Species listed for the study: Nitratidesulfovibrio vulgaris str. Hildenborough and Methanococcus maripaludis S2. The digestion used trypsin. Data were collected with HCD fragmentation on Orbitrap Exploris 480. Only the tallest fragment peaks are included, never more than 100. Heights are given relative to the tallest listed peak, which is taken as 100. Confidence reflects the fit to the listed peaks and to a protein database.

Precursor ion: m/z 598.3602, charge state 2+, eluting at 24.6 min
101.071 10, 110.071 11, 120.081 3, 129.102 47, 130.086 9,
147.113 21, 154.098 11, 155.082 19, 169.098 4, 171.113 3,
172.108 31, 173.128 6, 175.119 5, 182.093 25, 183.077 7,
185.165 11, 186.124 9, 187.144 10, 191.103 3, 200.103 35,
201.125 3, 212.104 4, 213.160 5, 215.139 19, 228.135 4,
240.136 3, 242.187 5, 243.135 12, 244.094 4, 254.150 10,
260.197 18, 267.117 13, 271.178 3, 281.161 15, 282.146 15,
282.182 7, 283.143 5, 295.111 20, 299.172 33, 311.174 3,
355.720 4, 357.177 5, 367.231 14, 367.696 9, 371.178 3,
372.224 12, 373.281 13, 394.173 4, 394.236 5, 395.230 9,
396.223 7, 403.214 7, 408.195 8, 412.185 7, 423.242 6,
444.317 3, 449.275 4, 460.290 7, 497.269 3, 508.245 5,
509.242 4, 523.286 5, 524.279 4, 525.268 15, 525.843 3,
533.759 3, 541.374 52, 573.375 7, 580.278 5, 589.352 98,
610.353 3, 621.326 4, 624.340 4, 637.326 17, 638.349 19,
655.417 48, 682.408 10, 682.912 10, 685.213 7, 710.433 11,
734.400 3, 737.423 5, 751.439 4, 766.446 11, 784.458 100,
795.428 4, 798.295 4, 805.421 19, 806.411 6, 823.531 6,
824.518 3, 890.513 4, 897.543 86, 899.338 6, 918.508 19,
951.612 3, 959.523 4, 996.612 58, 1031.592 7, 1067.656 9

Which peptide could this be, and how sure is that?
QAVIENPALLK
Match probability: 99%

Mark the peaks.
- 147.11: y1 +K
- 260.20: y2 +L
- 373.28: y3 +L
- 444.32: y4 +A
- 541.37: y5 +P
- 655.42: y6 +N
- 784.46: y7 +E
- 897.54: y8 +I
- 449.28: y8^2
- 996.61: y9 +V
- 1067.66: y10 +A
- 200.10: b2 +QA
- 299.17: b3 +V
- 129.10: y1-H2O
- 130.09: y1-NH3
- 242.19: y2-H2O
- 766.45: y7-H2O
- 182.09: b2-H2O
- 183.08: b2-NH3
- 281.16: b3-H2O
- 282.15: b3-NH3
- 395.23: b4-NH3
- 523.29: b5-H2O
- 637.33: b6-H2O
- 805.42: b8-H2O
- 806.41: b8-NH3
- 918.51: b9-H2O
- 1031.59: b10-H2O
- 101.07: a1
- 172.11: a2
- 271.18: a3
- 589.35: precursor-H2O^2
- 169.10: int PA
- 171.11: int AV
- 185.17: int VI-CO
- 212.10: int NP
- 213.16: int VI
- 244.09: int EN
- 282.18: int PAL
- 283.14: int NPA
- 357.18: int IEN
- 396.22: int NPAL
- 412.19: int ENPA
Probable co-eluting peptide: LEGHGKVSITLDDAGKPTDVKLHITALR, 5+, precursor 597.74. Ions: y1 175.12, b2 243.14, y4 460.29, y5 573.38, y6 710.43, y8 951.61